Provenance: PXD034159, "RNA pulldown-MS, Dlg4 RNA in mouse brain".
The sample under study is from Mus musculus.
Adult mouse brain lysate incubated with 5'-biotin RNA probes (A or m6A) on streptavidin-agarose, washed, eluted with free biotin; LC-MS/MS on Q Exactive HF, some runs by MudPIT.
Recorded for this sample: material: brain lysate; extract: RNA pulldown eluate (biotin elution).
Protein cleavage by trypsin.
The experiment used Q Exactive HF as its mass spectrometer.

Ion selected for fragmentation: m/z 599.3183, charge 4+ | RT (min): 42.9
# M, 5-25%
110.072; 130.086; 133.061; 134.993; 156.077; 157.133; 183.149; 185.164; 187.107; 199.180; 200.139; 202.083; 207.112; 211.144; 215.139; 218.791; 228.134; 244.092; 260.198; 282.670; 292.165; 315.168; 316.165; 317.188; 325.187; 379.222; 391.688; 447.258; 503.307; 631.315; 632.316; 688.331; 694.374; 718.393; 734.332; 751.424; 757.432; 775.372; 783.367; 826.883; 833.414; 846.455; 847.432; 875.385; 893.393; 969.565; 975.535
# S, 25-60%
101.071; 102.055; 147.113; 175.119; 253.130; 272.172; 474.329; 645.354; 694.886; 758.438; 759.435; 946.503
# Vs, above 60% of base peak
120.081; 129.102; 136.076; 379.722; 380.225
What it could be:
* YKQETDQLVSNLKEEN(deam)TLLK | 95%
Modified residues: deamidation on N16
Molecular formula: C104H172N26O38
Mass error: +4.8 ppm
Bond coverage: 10 of 19
Protein: Unconventional myosin-Va (Myo5a, Q99104)
Protein positions: 1016-1035
Organism: Mus musculus
Peak assignments:
101.071 Q immonium
102.055 E immonium
129.102 y1-H2O
130.086 y1-NH3
136.076 Y immonium
147.113 y1
260.198 y2
292.165 b2
315.168 SNL internal
474.329 y4
632.316 b5-H2O
645.354 y11²⁺
694.886 y12²⁺
718.393 y6
751.424 y13²⁺
847.432 y7
875.385 b7-H2O
893.393 b7
975.535 y8